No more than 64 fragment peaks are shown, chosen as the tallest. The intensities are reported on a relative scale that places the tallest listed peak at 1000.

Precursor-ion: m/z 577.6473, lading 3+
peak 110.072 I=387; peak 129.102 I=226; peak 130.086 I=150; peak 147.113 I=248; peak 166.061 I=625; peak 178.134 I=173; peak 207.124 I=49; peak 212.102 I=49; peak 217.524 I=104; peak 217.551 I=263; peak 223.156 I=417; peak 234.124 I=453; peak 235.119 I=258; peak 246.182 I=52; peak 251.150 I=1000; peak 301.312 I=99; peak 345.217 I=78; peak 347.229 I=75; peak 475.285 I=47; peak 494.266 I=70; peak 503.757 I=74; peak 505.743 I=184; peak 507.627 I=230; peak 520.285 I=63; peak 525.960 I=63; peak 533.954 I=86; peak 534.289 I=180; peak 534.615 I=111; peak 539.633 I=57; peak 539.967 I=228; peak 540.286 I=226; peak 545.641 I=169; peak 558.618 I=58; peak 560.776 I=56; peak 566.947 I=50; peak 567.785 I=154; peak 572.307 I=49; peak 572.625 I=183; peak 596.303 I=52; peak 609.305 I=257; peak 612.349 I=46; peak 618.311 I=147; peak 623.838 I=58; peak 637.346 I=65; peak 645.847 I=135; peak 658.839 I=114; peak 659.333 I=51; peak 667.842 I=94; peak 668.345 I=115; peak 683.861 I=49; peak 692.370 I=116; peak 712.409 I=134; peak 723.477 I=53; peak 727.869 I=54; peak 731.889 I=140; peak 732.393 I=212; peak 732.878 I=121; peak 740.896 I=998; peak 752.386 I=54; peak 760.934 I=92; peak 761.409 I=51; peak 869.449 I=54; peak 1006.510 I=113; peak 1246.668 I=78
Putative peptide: LHPHFSRIMHQTVK [almost certain, 99%]
Chemical formula: C78H123N25O18S | Precursor mass error: +0.1 ppm | Explained intensity: 42% | Bond coverage: 8 of 13 | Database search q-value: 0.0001 | Protein: Hexokinase-1 (Hk1, P17710) | Location: 923-936 | Species: Mus musculus | Measured neutral mass: 1729.920 Da | Order not fixed by the main ion series: L1-H2, F5-M9
Annotated peaks: 147.113 [y1] | 246.182 [y2] | 347.229 [y3] | 475.285 [y4] | 612.349 [y5] | 1246.668 [y10] | 623.838 [y10++] | 692.370 [y11++] | 740.896 [y12++] | 494.266 [y12+++] | 251.150 [b2] | 129.102 [y1-H2O] | 130.086 [y1-NH3] | 731.889 [y12-H2O++] | 732.393 [y12-NH3++] | 683.861 [b11-H2O++] | 223.156 [a2] | 110.072 [immonium H]

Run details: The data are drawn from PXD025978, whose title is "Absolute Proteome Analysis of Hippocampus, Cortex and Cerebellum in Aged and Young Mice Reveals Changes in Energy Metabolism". The sample was sourced from Mus musculus. Sample details: strain: C57BL/10J; extract: SDS lysate, MED FASP LysC and trypsin digest. Protease used: trypsin. Fragment spectra were generated by HCD and measured on Q Exactive HF.